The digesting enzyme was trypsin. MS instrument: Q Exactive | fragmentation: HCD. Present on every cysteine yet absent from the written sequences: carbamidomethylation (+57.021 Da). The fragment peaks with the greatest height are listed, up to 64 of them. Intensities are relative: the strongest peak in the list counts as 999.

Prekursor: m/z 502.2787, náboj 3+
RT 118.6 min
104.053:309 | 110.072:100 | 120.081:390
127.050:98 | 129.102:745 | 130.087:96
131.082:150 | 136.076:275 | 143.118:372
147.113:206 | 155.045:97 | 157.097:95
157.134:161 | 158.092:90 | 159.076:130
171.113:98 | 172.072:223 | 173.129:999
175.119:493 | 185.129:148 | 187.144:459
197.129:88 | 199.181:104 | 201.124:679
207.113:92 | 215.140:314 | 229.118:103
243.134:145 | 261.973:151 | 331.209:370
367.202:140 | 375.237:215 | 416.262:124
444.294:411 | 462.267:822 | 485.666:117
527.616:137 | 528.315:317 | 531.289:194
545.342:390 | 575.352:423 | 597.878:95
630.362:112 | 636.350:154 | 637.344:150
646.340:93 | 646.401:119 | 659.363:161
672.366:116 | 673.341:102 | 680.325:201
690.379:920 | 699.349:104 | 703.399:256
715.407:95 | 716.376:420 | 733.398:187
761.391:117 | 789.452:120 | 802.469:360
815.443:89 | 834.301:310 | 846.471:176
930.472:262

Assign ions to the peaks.
175.12: y1
375.24: y3
462.27: y4
575.35: y5
690.38: y6
789.45: y7
846.47: y8
528.32: b5
716.38: b7
815.44: b8
930.47: b9
158.09: y1-NH3
672.37: y6-H2O
699.35: b7-NH3
104.05: Imm-M

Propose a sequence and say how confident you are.
KLASQMGVDLSTVR
Confidence: firm